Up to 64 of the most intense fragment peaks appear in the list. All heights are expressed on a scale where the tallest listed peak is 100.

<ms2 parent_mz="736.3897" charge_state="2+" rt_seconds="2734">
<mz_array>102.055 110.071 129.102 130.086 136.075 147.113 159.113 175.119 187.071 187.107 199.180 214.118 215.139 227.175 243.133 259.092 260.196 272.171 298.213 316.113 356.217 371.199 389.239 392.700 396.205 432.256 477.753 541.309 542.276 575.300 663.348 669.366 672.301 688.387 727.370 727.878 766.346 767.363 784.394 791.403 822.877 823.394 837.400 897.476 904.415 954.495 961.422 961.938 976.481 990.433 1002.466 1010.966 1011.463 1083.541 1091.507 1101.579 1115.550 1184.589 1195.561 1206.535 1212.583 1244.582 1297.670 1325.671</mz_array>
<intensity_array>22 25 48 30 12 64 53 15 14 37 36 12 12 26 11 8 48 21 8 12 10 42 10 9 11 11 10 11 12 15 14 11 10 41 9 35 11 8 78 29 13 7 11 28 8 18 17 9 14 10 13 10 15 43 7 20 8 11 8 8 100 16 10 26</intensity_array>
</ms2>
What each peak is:
102.055 → imm(E)
129.102 → y1-H2O
130.086 → y1-NH3
147.113 → y1
187.071 → int(GE)
215.139 → int(EI-CO)
243.133 → int(EI)
259.092 → int(EE)
260.196 → y2
316.113 → int(GEE)
371.199 → b3
389.239 → y3
392.700 → b7++
477.753 → b9++
541.309 → b5
542.276 → b10++
575.300 → y5
669.366 → b6
688.387 → y6
727.878 → precursor-NH3++
767.363 → b7-NH3
784.394 → b7
897.476 → b8
954.495 → b9
1083.541 → b10
1101.579 → y10
1184.589 → a11
1195.561 → b11-NH3
1212.583 → b11
1297.670 → y12-H2O
1325.671 → b12
First choice: RVDGIQDLGEEIK
Match probability: 0.99
Could also be: n/a
PTMs: none | Chemical formula: C62H106N18O23 | Error: -2.0 ppm | Share of listed intensity explained: 61% | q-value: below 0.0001 | Neutral mass: 1470.765 Da

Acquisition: Sample organism: Maribacter sp. MAR_2009_72. Sample details: strain: MAR_2009_72 (DSM 29384); material: cells; medium: HaHa_100V with 0.3 g/L casamino acids; treatment: galactose; dose: 2 g/L; time: harvest at OD600 0.25. The proteins were cleaved with trypsin. Note that the data were acquired on Q Exactive HF with HCD fragmentation.